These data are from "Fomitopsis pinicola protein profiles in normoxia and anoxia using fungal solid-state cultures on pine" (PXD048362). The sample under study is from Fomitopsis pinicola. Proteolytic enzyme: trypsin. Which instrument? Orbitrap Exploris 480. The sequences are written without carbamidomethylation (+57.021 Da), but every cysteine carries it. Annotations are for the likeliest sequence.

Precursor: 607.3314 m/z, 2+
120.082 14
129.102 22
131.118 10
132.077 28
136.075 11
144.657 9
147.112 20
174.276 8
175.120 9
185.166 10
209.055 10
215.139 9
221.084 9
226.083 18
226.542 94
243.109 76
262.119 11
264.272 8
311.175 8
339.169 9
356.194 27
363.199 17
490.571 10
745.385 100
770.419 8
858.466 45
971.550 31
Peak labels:
* 175.120 = y1
* 363.199 = y3
* 745.385 = y7
* 858.466 = y8
* 971.550 = y9
* 243.109 = b2
* 356.194 = b3
* 226.083 = b2-NH3
* 339.169 = b3-NH3
Peptide call: NQILPVADSTR (prob. 0.99)
Mods: none; Backbone bonds with an ion: 5 of 10; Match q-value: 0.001; Order taken from the database: N1-Q2, P5-D8, S9-T10